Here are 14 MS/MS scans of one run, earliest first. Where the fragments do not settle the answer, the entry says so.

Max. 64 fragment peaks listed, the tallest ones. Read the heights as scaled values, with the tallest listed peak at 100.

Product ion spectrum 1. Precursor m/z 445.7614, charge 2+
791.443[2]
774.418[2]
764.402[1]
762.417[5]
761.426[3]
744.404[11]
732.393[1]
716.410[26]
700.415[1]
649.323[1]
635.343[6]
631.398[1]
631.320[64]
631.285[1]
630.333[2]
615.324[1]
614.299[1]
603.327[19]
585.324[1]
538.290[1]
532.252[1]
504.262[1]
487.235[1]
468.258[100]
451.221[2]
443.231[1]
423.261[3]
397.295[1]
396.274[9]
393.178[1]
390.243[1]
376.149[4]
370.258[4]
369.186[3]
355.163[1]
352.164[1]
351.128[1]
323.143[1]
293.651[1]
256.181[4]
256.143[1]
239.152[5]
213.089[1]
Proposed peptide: VRPDYLK (prob. 0.99)
Fragment matches:
  423.261 y_3
  538.290 y_4
  635.343 y_5
  791.443 y_6
  256.181 b_2
  468.258 b_4
  631.320 b_5
  744.404 b_6
  774.418 y_6-NH3
  239.152 b_2-NH3
  614.299 b_5-NH3
  603.327 a_5
  716.410 a_6
  213.089 internal PD
  369.186 internal RPD
  376.149 internal PDY
  532.252 internal RPDY

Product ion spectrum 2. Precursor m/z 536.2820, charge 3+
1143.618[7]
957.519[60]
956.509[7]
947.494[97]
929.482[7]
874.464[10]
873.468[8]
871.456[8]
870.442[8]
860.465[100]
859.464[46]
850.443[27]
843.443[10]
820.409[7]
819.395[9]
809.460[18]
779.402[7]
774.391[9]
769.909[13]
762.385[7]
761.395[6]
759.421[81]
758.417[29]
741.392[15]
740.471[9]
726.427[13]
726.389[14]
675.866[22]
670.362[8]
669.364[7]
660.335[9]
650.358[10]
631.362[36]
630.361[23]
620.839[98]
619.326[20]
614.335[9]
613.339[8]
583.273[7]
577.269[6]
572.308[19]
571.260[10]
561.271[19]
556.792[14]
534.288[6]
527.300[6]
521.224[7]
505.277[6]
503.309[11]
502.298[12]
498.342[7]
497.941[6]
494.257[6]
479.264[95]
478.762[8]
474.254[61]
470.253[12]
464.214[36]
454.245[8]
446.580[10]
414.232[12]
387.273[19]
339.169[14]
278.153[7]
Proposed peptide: DAT(-h2o)PPPVPAERPSYK (prob. 0.55); else D(-h2o)ATPPPVPAERPSYK (prob. 0.35)
Too few site-determining ions to place the modification firmly.
Fragment matches (best match):
  494.257 y_4
  650.358 y_5
  779.402 y_6
  850.443 y_7
  947.494 y_8
  474.254 y_8++
  1143.618 y_10
  572.308 y_10++
  620.839 y_11++
  669.364 y_12++
  446.580 y_12+++
  464.214 b_5
  561.271 b_6
  660.335 b_7
  761.395 y_6-H2O
  762.385 y_6-NH3
  929.482 y_8-H2O

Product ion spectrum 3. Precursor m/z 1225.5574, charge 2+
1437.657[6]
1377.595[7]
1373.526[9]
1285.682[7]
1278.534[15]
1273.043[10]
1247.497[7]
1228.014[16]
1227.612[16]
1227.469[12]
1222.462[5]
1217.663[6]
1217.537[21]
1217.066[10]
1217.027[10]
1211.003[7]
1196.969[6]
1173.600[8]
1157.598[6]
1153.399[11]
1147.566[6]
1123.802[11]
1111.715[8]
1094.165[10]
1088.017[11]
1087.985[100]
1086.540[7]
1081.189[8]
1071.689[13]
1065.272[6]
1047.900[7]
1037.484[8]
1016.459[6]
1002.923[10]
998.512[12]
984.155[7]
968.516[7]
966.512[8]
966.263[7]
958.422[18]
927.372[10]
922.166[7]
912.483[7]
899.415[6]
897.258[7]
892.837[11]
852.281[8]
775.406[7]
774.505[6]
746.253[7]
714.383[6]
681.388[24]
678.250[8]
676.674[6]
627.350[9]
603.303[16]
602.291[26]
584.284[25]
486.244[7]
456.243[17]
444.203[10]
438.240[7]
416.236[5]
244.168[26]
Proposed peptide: FQPASAPAEDC(triox)ISSSTEPKPDPK (prob. 0.35)
Fragment matches:
  244.168 y_2
  456.243 y_4
  681.388 y_6
  998.512 y_9
  1285.682 y_12
  1087.985 y_21++
  602.291 b_6
  899.415 b_9
  1278.534 b_12
  438.240 y_4-H2O
  584.284 b_6-H2O
  1217.027 parent-NH3++
  1217.537 parent-NH3++ isotope

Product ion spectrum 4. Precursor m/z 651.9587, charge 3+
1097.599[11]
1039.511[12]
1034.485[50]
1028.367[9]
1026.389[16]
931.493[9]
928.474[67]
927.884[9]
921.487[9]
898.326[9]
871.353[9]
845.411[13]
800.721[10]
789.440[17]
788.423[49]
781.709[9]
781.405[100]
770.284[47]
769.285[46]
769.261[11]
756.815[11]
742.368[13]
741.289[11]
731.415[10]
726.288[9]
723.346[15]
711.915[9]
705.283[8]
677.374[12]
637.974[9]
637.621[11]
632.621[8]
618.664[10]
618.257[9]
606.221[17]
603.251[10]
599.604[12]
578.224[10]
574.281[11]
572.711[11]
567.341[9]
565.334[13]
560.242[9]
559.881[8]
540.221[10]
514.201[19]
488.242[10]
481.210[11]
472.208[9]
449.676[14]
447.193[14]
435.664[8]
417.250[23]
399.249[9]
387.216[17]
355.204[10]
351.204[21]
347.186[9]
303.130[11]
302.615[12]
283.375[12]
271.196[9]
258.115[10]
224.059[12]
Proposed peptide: IRPGEYEQFESTIGFK, carrying an iron(III) ion in place of three protons (+52.911 Da) at an undetermined site (prob. 0.40)
Fragment matches:
  351.204 y_3
  565.334 y_5
  781.405 y_7
  928.474 y_8
  606.221 b_5
  769.285 b_6
  898.326 b_7
  1026.389 b_8
  1039.511 y_9-NH3
  578.224 b_9-H2O++
  741.289 a_6

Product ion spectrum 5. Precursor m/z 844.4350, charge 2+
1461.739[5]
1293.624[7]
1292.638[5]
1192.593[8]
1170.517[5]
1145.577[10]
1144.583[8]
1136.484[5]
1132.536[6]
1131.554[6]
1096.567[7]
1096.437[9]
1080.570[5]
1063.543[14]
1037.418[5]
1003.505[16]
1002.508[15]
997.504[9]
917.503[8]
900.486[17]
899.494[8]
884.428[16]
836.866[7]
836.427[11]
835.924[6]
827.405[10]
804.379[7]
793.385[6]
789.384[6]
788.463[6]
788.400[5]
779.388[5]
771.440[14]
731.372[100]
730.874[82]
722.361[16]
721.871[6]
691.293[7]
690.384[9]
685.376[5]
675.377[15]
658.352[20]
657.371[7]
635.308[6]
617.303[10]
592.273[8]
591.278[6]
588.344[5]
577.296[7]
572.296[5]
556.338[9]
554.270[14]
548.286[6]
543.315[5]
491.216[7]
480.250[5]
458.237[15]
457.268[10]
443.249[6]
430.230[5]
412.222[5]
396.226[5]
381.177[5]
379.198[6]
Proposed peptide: LNPAT(-h2o)EYEISLNSVR (prob. 0.30); else LNPATE(-h2o)YEISLNSVR (prob. 0.10)
Too few site-determining ions to place the modification firmly.
Fragment matches (best match):
  588.344 y_5
  675.377 y_6
  788.463 y_7
  917.503 y_8
  1080.570 y_9
  1292.638 y_11
  730.874 y_13++
  396.226 b_4
  458.237 y_4-NH3
  657.371 y_6-H2O
  658.352 y_6-NH3
  771.440 y_7-NH3
  899.494 y_8-H2O
  900.486 y_8-NH3
  1063.543 y_9-NH3
  1192.593 y_10-NH3
  721.871 y_13-H2O++
  722.361 y_13-NH3++
  779.388 y_14-NH3++
  379.198 b_4-NH3
  591.278 b_6-NH3
  835.924 parent-NH3++
  381.177 internal PAT(-h2o)E
  443.249 internal EISL
  731.372 y_13++ isotope
  836.427 parent-NH3++ isotope

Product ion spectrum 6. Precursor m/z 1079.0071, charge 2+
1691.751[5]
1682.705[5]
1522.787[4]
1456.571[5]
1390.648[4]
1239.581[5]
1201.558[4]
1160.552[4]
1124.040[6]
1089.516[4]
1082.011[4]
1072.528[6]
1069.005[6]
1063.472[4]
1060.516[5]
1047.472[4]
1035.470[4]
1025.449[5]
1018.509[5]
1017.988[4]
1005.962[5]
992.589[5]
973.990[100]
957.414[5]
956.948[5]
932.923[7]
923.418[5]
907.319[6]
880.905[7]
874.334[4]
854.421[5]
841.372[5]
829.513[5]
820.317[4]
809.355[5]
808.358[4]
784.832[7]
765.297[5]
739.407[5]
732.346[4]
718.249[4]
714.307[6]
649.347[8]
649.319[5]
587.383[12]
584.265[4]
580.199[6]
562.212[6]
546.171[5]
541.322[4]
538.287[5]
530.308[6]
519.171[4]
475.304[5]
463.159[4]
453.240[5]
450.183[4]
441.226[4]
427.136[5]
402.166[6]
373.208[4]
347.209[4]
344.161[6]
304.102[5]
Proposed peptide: C(pam)EMEQQSQEYQ(deam)ILLDVK selected as M+1 (prob. 0.30); else C(pam)EMEQQSQEYQILLDVK selected as M+2 (prob. 0.10); else C(pam)EMEQQSQ(deam)EYQILLDVK selected as M+1 (prob. 0.05)
Either deamidation, or the instrument picked a heavier isotope.
Fragment matches (best match):
  587.383 y_5
  829.513 y_7
  992.589 y_8
  304.102 b_2
  820.317 b_6
  907.319 b_7
  1456.571 b_11
  1682.705 b_13
  546.171 b_4-H2O

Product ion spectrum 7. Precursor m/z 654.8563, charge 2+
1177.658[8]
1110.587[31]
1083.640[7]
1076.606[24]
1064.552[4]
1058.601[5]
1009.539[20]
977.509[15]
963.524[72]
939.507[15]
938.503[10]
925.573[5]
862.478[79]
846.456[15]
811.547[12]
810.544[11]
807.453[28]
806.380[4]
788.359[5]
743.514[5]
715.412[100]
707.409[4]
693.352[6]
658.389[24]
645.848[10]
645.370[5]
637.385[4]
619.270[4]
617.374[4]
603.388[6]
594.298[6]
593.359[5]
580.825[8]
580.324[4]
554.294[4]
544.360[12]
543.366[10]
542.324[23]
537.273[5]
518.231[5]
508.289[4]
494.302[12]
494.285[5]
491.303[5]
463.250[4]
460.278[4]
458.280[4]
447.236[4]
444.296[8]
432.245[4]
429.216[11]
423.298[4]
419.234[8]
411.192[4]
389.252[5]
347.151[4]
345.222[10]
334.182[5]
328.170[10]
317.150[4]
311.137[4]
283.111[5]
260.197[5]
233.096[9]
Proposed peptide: MTLTFGDVVAVR (prob. 0.99)
Fragment matches:
  345.222 y_3
  444.296 y_4
  543.366 y_5
  658.389 y_6
  715.412 y_7
  862.478 y_8
  963.524 y_9
  1076.606 y_10
  1177.658 y_11
  233.096 b_2
  447.236 b_4
  594.298 b_5
  1058.601 y_10-H2O
  580.324 y_11-H2O++
  580.825 y_11-NH3++
  328.170 b_3-H2O
  429.216 b_4-H2O
  419.234 a_4
  645.848 parent-H2O++

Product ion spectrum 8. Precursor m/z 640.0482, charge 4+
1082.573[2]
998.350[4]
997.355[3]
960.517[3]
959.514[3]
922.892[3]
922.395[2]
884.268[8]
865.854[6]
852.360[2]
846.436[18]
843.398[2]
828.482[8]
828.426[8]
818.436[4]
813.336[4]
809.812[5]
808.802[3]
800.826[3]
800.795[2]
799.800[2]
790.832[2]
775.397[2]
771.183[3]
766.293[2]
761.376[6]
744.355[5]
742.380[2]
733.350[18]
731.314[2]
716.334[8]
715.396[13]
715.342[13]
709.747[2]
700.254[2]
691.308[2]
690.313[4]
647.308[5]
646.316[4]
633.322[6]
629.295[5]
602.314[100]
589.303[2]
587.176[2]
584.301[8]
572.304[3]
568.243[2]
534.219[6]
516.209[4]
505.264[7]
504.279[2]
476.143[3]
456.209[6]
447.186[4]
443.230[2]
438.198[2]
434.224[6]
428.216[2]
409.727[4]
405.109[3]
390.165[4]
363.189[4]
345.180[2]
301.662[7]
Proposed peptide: AKPYEGSILEADC(pam)DILIPAASEK, carrying an iron(III) ion in place of three protons (+52.911 Da) at an undetermined site (prob. 0.90)
Fragment matches:
  363.189 y_3
  434.224 y_4
  505.264 y_5
  602.314 y_6
  301.662 y_6++
  715.396 y_7
  828.482 y_8
  589.303 b_5
  646.316 b_6
  733.350 b_7
  846.436 b_8
  959.514 b_9
  808.802 b_14++
  345.180 y_3-H2O
  584.301 y_6-H2O
  790.832 y_14-H2O++
  443.230 b_4-NH3
  629.295 b_6-NH3
  715.342 b_7-H2O
  716.334 b_7-NH3
  828.426 b_8-H2O
  799.800 b_14-H2O++
  818.436 a_8
  390.165 internal PYE
  447.186 internal PYEG
  456.209 internal PAASE
  534.219 internal PYEGS
  647.308 internal PYEGSI
  960.517 b_9 isotope

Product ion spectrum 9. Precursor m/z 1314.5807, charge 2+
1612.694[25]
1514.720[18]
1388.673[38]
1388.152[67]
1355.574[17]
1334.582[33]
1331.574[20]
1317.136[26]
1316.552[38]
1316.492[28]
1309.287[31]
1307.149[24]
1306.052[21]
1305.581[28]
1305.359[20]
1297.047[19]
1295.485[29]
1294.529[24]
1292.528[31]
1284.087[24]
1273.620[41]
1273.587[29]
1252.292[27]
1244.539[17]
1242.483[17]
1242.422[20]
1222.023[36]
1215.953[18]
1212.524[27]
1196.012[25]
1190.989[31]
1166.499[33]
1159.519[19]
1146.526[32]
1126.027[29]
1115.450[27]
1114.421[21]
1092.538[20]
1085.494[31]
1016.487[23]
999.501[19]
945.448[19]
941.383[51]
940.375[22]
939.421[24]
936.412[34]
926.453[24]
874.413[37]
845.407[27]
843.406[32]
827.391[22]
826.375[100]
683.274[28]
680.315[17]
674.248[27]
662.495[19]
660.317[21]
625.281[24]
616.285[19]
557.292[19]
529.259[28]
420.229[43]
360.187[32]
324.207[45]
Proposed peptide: unknown

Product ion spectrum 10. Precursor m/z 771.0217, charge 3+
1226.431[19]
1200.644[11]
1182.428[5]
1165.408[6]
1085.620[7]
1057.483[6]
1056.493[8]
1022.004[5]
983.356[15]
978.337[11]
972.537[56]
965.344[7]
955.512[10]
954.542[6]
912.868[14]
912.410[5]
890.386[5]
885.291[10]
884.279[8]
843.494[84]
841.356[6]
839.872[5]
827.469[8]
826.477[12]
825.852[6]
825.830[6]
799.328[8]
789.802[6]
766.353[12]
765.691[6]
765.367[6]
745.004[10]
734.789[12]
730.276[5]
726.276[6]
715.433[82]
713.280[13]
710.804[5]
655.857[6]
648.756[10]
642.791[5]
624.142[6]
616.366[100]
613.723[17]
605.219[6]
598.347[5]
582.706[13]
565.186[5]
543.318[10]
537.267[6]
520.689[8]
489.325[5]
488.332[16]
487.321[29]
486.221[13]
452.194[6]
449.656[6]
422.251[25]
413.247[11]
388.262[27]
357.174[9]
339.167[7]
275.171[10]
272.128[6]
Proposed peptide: EAALTSEEVGADLEQVEVLQK with an iron(III) ion in place of three protons (+52.911 Da); the site is not settled (prob. 0.90)
Fragment matches:
  275.171 y_2
  388.262 y_3
  487.321 y_4
  616.366 y_5
  715.433 y_6
  843.494 y_7
  422.251 y_7++
  972.537 y_8
  1085.620 y_9
  543.318 y_9++
  1200.644 y_10
  272.128 b_3
  884.279 b_8
  983.356 b_9
  1226.431 b_12
  598.347 y_5-H2O
  826.477 y_7-NH3
  413.247 y_7-H2O++
  955.512 y_8-NH3
  655.857 y_12-H2O++
  965.344 b_9-H2O
  339.167 internal EQV-H2O
  357.174 internal EQV
  486.221 internal DLEQ

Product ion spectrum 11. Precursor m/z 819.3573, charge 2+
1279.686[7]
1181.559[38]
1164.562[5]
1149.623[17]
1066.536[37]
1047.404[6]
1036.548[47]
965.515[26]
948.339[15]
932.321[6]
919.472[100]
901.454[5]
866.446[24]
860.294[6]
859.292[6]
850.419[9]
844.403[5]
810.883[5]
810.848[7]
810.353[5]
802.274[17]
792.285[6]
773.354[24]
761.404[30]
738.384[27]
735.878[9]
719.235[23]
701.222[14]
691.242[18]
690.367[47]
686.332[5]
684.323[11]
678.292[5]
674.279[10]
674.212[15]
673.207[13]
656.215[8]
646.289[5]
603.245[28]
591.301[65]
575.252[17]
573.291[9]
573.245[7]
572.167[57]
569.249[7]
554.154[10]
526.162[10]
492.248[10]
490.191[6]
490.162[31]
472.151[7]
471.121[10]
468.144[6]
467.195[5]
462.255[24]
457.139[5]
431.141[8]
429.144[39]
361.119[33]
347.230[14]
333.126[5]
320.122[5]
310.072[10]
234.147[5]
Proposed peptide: TC(triox)GFDFTGAVEDISK (prob. 0.85)
Fragment matches:
  234.147 y_2
  347.230 y_3
  462.255 y_4
  591.301 y_5
  690.367 y_6
  761.404 y_7
  919.472 y_9
  1066.536 y_10
  1181.559 y_11
  310.072 b_3
  457.139 b_4
  572.167 b_5
  719.235 b_6
  948.339 b_9
  1047.404 b_10
  573.291 y_5-H2O
  901.454 y_9-H2O
  684.323 y_13-H2O++
  554.154 b_5-H2O
  701.222 b_6-H2O
  802.274 b_7-H2O
  859.292 b_8-H2O
  429.144 a_4
  691.242 a_6
  810.353 parent-H2O++
  810.848 parent-NH3++
  320.122 internal GFD
  467.195 internal GFDF
  471.121 internal C(triox)GFD
  860.294 b_8-H2O isotope

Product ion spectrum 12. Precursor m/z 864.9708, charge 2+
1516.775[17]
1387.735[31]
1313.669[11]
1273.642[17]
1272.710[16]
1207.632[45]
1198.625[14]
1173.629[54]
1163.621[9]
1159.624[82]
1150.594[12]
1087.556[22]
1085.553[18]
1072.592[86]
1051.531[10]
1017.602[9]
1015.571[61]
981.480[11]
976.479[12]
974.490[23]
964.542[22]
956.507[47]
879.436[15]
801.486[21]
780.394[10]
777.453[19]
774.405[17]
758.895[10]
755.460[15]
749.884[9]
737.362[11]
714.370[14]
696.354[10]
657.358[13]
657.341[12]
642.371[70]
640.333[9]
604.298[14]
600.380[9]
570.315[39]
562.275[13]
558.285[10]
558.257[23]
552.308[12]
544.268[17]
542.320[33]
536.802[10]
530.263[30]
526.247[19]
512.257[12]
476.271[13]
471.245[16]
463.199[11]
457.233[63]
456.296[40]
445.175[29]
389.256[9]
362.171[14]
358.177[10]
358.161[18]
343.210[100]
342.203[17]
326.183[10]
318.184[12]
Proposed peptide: not identified

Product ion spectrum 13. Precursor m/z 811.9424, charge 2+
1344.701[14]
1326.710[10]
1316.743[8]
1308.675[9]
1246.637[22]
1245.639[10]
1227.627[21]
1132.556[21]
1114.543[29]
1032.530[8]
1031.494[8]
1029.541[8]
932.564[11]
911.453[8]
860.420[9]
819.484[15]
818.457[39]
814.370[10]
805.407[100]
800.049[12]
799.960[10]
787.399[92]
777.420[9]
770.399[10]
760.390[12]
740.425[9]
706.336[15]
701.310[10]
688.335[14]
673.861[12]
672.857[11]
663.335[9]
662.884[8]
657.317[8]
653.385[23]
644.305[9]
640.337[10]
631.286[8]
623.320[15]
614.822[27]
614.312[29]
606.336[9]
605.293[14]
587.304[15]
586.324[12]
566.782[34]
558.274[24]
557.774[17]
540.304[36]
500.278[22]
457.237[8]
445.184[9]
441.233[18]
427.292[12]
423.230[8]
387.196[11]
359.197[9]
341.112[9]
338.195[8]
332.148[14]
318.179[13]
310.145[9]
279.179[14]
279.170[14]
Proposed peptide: FAVSAESLPETLVIF (prob. 0.99)
Fragment matches:
  279.170 y_2
  818.457 y_7
  318.179 b_3
  605.293 b_6
  805.407 b_8
  1031.494 b_10
  1132.556 b_11
  1245.639 b_12
  1344.701 b_13
  387.196 b_4-H2O
  787.399 b_8-H2O
  1114.543 b_11-H2O
  1227.627 b_12-H2O
  1326.710 b_13-H2O
  427.292 internal TLVI
  441.233 internal LPET
  540.304 internal PETLV
  653.385 internal PETLVI

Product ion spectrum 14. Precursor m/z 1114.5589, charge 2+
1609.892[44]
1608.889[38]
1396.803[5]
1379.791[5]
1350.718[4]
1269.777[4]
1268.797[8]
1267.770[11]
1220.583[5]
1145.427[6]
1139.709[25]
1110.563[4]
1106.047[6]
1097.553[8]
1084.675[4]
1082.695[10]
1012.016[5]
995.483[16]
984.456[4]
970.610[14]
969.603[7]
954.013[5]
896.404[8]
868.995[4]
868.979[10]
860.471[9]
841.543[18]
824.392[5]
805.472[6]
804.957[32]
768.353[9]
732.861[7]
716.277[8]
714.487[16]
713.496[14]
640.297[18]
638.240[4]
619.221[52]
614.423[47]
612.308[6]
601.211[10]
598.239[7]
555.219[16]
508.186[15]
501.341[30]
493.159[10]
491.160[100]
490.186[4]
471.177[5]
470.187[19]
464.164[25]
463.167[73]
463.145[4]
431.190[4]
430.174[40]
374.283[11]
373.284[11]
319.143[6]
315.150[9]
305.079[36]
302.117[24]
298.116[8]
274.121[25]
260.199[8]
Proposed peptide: (carb)-M(ox)DWQPDEQGLQQVLQLLK (prob. 0.50); else (carb)-MDW(ox)QPDEQGLQQVLQLLK (prob. 0.30)
Too few site-determining ions to place the modification firmly.
Fragment matches (best match):
  260.199 y_2
  373.284 y_3
  501.341 y_4
  614.423 y_5
  713.496 y_6
  841.543 y_7
  969.603 y_8
  1082.695 y_9
  1139.709 y_10
  1267.770 y_11
  1396.803 y_12
  1608.889 y_14
  804.957 y_14++
  868.979 y_15++
  1379.791 y_12-NH3
  860.471 y_15-NH3++
  464.164 a_3
  1106.047 parent-NH3++
  430.174 internal DWQ
  470.187 internal QPDE
  640.297 internal PDEQGL
  1609.892 y_14 isotope

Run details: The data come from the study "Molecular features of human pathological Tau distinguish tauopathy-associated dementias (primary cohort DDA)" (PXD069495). The material is from Homo sapiens. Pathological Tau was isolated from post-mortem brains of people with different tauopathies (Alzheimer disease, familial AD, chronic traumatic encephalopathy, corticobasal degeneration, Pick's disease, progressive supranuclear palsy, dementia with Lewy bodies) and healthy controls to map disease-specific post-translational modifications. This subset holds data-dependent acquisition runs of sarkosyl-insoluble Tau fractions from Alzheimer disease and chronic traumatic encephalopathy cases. Sample details: material: cerebral cortex; clinical group: chronic traumatic encephalopathy; extract: sarkosyl-insoluble fraction. Proteins were proteolysed with trypsin. MS used: timsTOF Pro.